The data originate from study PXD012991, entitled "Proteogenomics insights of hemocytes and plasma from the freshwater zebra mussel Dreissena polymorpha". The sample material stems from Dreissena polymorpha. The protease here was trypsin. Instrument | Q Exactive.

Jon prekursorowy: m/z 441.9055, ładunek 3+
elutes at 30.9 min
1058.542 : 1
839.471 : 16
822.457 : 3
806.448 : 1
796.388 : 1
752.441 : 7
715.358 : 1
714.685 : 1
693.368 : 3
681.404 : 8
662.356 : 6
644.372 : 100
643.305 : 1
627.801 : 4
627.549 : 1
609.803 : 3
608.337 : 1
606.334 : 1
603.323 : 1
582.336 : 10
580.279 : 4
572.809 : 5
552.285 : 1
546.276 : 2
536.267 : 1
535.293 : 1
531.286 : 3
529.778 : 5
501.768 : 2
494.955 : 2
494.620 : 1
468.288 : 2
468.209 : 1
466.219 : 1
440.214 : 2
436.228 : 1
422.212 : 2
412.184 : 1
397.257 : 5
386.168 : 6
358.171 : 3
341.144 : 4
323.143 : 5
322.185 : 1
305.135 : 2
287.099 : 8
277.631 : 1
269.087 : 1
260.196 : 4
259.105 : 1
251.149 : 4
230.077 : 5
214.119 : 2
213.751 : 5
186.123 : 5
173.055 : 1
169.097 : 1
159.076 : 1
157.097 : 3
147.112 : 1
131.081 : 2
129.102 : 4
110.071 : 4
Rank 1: VGDNVSAVNAHLK (confidence 99%)
Molecular formula: C56H94N18O19
Mass error: +0.3 ppm
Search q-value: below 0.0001
Peak assignments: 147.112 is y1, 260.196 is y2, 397.257 is y3, 468.288 is y4, 582.336 is y5, 681.404 is y6, 752.441 is y7, 839.471 is y8, 157.097 is b2, 386.168 is b4, 643.305 is b7, 468.209 is b5-NH3, 129.102 is a2, 358.171 is a4, 436.228 is precursor-NH3(3+), 662.356 is precursor(2+), 287.099 is internal GDN, 322.185 is internal AHL, 422.212 is internal VNAH, 110.071 is imm H